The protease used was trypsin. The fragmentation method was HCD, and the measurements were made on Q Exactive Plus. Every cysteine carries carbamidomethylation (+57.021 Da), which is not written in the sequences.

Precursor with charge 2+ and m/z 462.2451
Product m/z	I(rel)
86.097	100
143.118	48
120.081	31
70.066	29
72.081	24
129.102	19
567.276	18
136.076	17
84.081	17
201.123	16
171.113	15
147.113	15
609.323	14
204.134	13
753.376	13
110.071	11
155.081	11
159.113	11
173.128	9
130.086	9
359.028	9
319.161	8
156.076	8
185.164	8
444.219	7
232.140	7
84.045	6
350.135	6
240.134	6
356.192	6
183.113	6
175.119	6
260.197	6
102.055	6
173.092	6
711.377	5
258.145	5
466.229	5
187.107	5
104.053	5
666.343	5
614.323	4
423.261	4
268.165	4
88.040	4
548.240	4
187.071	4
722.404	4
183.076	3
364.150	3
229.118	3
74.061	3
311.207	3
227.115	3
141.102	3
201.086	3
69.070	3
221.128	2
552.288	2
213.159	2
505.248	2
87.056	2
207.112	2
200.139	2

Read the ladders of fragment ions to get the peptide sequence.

Given a precursor m/z of 462.2451 and a charge of 2+, the neutral mass equals 922.476 Da.

Reading from the C-terminal end, the y series starts at water plus a proton (19.018):
y1 147.113: +128.095 = K
y2 204.134: +57.021 = G
y3 319.161: +115.027 = D
y4 466.229: +147.068 = F
y5 567.276: +101.047 = T
y6 666.343: +99.067 = V
y7 753.376: +87.033 = S
Last y ion to MH+: 170.11 = a gap that may be A + V, or G + L/I (this step gives no order)

Beginning at a proton (1.007), read the b ions from the N-terminus:
b2 171.113: +170.106 = a gap that may be A + V, or G + L/I (this step gives no order)
b3 258.145: +87.032 = S

Partial sequence: <170.106>SVTFDGK.

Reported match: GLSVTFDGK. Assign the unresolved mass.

GL accounts for the 170.106 gap (calc. 170.106).
Peptide mass: 922.476 Da (calculated).

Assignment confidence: 0.99
Annotated peaks:
147.113  y1
204.134  y2
319.161  y3
466.229  y4
567.276  y5
666.343  y6
753.376  y7
171.113  b2
258.145  b3
129.102  y1-H2O
130.086  y1-NH3
187.107  y2-NH3
240.134  b3-H2O
143.118  a2
173.128  int(LS-CO)
183.113  int(LS-H2O)
201.123  int(LS)
364.150  int(TFD)
72.081  immonium V
74.061  immonium T
84.081  immonium K-NH3
86.097  immonium L/I
88.040  immonium D
120.081  immonium F